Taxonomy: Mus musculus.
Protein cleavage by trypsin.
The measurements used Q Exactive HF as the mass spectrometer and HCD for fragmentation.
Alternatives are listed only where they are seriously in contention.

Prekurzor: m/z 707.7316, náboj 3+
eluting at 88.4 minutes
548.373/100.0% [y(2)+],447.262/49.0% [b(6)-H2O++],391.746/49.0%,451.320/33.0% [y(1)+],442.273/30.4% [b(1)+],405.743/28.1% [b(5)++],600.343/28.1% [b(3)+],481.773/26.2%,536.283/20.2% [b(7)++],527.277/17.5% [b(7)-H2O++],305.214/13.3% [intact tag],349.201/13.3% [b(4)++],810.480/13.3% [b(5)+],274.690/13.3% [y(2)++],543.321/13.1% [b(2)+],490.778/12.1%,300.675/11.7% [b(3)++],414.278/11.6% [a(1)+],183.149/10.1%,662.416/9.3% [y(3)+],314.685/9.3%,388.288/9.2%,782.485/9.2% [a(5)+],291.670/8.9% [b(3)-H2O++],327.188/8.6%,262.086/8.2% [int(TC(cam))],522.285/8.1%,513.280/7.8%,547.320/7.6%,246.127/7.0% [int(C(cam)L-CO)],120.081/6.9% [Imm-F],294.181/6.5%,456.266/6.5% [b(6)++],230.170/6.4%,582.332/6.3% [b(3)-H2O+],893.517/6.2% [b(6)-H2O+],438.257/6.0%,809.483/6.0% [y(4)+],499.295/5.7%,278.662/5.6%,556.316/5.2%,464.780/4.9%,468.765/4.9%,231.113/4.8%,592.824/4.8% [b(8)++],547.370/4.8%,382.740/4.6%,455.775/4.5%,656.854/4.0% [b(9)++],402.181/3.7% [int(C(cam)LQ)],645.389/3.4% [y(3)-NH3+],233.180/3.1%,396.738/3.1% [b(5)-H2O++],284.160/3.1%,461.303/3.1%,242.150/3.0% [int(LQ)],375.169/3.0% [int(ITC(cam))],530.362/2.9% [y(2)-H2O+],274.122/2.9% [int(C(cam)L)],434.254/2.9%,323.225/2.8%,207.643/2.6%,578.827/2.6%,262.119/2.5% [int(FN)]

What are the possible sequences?
(tmtpro)-HTGPITC(cam)LQFNPK(tmtpro)
Probability: 99%
Other candidates: none

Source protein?
WD repeat-containing protein 82 (Wdr82, Q8BFQ4), residues 281 to 293.